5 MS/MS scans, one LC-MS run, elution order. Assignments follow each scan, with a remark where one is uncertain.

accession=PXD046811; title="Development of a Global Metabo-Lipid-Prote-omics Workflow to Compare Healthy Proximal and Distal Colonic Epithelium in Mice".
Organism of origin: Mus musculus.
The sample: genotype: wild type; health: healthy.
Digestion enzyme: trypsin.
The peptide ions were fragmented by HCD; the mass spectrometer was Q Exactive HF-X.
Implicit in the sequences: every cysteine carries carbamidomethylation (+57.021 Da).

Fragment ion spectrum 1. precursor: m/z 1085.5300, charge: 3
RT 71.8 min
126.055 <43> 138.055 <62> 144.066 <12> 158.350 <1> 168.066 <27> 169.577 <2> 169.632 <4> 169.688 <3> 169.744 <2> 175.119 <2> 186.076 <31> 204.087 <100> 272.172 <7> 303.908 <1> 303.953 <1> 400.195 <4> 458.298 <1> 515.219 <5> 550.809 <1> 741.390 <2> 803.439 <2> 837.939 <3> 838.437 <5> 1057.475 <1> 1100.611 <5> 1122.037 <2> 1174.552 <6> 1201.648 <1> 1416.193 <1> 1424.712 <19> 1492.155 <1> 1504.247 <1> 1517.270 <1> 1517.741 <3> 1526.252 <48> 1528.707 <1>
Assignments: none
Leading candidate: no confident match

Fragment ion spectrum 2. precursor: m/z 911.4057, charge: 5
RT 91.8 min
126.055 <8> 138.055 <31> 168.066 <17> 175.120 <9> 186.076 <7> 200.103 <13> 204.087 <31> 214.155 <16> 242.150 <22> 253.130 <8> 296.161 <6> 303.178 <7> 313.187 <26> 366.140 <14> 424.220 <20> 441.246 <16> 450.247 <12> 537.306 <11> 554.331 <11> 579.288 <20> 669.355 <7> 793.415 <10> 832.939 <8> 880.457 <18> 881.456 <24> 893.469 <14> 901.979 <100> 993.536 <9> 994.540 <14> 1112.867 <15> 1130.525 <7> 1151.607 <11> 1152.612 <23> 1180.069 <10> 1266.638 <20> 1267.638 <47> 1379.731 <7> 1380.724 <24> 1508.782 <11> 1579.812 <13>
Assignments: none
Leading candidate: no peptide assigned

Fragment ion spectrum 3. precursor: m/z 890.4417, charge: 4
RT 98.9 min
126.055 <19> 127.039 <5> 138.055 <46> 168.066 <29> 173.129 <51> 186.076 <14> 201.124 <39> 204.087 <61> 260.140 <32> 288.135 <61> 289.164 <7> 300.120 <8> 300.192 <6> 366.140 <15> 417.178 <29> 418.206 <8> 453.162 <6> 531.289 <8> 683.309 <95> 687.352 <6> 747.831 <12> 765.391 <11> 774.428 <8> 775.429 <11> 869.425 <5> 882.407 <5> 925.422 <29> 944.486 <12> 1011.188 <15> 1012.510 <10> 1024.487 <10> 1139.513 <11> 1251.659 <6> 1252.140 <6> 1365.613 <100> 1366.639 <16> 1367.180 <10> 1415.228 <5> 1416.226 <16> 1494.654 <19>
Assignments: none
Leading candidate: unidentified

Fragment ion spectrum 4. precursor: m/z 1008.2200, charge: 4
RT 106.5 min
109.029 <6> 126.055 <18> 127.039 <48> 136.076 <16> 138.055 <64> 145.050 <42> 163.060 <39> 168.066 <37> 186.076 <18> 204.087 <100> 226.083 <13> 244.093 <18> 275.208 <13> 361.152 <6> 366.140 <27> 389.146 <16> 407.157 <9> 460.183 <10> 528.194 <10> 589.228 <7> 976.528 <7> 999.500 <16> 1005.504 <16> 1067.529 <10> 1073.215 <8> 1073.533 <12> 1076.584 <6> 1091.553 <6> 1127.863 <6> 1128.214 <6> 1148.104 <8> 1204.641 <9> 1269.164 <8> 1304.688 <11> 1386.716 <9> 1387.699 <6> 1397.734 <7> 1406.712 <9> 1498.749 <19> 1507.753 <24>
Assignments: none
Leading candidate: not identified

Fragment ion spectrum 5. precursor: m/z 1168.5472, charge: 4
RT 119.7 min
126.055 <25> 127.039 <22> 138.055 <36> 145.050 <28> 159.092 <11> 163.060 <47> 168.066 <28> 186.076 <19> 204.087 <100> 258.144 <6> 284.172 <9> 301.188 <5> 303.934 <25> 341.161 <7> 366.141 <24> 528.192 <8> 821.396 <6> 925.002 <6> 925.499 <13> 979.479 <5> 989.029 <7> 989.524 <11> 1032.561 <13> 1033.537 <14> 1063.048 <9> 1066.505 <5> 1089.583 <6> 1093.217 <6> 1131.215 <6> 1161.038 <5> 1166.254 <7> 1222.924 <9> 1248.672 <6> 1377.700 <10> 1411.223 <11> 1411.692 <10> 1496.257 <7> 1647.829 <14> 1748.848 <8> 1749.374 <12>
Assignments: none
Leading candidate: unassigned